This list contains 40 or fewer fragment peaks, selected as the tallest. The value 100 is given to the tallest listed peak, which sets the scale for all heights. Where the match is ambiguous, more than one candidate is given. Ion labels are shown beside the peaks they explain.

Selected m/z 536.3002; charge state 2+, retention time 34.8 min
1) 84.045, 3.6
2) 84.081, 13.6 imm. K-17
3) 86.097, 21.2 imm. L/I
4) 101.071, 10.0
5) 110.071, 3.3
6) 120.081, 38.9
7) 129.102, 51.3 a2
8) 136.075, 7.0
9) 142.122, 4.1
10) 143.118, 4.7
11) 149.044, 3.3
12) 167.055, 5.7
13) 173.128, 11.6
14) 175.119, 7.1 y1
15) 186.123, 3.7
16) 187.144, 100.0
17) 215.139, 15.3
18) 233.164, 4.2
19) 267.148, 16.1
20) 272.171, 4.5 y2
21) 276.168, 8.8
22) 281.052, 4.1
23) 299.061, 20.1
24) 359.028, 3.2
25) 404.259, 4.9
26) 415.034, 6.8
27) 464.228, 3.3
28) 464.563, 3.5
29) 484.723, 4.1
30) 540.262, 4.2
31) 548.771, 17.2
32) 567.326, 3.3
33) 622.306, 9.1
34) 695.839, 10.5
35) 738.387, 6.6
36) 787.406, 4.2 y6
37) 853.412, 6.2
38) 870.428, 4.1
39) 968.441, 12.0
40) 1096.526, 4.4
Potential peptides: {"VGKDTWLPR": "high"}
PTMs: none
Formula: C49H78N14O13
Monoisotopic mass: 1070.5873 Da
Intensity explained: 22%
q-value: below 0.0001
Protein: NEDD4-like E3 ubiquitin-protein ligase WWP1 (WWP1, Q9H0M0)
Position in protein: 878-886
Residues whose order the peaks leave open: V1-K3, D4-L7
Probably co-isolated: TIFFKDDGNYKTR (3+, m/z 535.61): b2 215.139, y2 276.168, y3 404.259, y4 567.326, y6 738.387, y7 853.412, y8 968.441

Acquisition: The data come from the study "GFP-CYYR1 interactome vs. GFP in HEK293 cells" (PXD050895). This one is from Homo sapiens. Sample conditions: strain: HEK293; material: cell lysate; extract: GFP-Trap affinity pull-down. The proteins underwent trypsin digestion. Instrument: Q Exactive HF-X; fragmentation: HCD.